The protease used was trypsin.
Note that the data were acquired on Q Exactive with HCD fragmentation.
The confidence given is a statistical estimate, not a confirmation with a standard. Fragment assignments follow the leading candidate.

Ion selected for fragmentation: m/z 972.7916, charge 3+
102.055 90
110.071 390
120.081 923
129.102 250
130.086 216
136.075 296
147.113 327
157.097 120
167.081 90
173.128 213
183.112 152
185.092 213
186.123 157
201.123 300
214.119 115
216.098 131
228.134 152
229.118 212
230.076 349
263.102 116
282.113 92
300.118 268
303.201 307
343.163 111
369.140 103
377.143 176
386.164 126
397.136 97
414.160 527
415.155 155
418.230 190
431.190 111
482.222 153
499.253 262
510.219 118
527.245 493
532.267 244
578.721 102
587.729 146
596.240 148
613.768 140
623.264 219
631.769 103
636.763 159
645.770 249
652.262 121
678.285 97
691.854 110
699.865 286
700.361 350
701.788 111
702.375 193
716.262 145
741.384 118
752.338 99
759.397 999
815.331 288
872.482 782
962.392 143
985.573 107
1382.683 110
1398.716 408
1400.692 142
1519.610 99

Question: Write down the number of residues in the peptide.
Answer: It contains 28 residues.

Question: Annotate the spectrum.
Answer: 147.113: y1 +K, 303.201: y3 +GV, 418.230: y4 +N(+0.98), 532.267: y5 +N, 702.375: y7 +GL, 759.397: y8 +G, 872.482: y9 +L, 985.573: y10 +I, 1398.716: y14, 699.865: y14(2+), 716.262: b7, 815.331: b8 +V, 962.392: b9 +F, 596.240: b11(2+) +DN, 645.770: b12(2+) +V, 129.102: y1-H2O, 130.086: y1-NH3, 652.262: b7-CH4SO, 587.729: b11-NH3(2+), 636.763: b12-H2O(2+), 701.788: b13-NH3(2+), 157.097: internal GV, 167.081: internal PS-H2O, 185.092: internal PS, 186.123: internal NV-CO, 201.123: internal VE-CO, 214.119: internal NV, 228.134: internal NI, 229.118: internal VE, 230.076: internal DN, 263.102: internal FD, 300.118: internal PSD, 343.163: internal NVE, 377.143: internal FDN, 386.164: internal NN(+0.98)GV, 414.160: internal PSDN, 527.245: internal PSDNI, 102.055: imm(E), 110.071: imm(H), 120.081: imm(F), 700.361: y14(2+) isotope

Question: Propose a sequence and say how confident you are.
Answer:
1. GSHTGEM(+15.99)VFDNVEVPSDNILGGLNN(+0.98)GVK | strong

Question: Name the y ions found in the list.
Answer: y1, y3, y4, y5, y7, y8, y9, y10 and y14.

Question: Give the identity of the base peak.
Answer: Ion: y8. m/z: 759.397. Corresponds to the last 8 residues (GGLNNGVK), charge 1+.

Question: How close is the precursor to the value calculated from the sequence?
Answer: Error in ppm: -2.7 (calculated m/z 972.7942).

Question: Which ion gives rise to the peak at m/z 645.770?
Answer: m/z 645.770 represents b12(2+), namely the first 12 residues (GSHTGEMVFDNV), charge 2+.